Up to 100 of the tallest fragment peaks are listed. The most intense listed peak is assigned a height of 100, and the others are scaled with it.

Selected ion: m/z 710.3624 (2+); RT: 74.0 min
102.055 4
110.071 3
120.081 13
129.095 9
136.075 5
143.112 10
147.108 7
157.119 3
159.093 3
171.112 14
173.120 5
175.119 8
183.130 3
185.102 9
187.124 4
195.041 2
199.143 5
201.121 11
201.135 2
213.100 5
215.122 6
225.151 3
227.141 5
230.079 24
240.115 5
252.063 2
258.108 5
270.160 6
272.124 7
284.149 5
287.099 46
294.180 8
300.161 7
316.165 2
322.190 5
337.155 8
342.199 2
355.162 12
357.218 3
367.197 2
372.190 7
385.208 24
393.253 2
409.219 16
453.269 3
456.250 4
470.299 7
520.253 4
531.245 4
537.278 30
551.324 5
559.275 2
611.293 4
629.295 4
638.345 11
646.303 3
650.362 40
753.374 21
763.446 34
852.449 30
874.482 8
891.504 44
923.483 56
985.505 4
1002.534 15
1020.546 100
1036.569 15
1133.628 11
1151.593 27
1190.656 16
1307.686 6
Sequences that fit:
1. DNGIEQLIQSFR, confident, 99%
PTMs: none; Calculated mass: 1418.7154 Da; Intensity explained: 50%; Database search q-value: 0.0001; Measured neutral mass: 1418.710 Da; Stretches of unproven order: D1-N2
Interpreted peaks:
y1: 175.119
y2: 322.190
y3: 409.219
y4: 537.278
y5: 650.362
y6: 763.446
y7: 891.504
y8: 1020.546
y9: 1133.628
y10: 1190.656
b2: 230.079
b3: 287.099
y4-NH3: 520.253
y7-NH3: 874.482
y8-H2O: 1002.534
internal EQ: 258.108
imm. E: 102.055
imm. F: 120.081
Probably mixed in: LGVDIAVDSTGVFK [z=2] - b2 171.112, y2 294.180, b4 385.208, y7 753.374, y8 852.449, y9 923.483, y10 1036.569, y11 1151.593, y13 1307.686

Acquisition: The protease used was trypsin.